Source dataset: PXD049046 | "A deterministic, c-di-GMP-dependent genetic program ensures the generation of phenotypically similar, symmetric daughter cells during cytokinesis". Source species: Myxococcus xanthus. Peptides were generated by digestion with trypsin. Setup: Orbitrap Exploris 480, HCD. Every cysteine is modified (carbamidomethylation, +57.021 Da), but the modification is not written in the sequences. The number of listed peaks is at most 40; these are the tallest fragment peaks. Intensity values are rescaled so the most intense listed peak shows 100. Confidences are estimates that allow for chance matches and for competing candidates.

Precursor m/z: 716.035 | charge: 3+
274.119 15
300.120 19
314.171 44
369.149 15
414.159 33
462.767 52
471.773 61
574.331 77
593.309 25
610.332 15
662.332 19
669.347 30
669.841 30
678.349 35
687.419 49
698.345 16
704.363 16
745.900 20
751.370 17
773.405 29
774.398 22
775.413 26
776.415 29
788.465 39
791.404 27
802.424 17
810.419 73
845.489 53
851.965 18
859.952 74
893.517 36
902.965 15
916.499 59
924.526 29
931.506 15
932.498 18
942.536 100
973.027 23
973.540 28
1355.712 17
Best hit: QILSWYPSDNPGTLTNLAR (0.90)
Chemical formula: C96H148N26O30
Calculated monoisotopic mass: 2145.0855 Da
Backbone bonds with an ion: 6 of 18
Observed mass: 2145.083 Da
Annotation:
274.12: internal SW
300.12: internal PSD
462.77: y9-H2O^2
471.77: y9^2
574.33: y5
610.33: b5-H2O
669.35: y13-H2O^2
669.84: y13-NH3^2
678.35: y13^2
687.42: y6
751.37: y14-NH3^2
773.41: b6-H2O
788.47: y7
791.40: b6
845.49: y8
924.53: y9-H2O
942.54: y9
1355.71: y13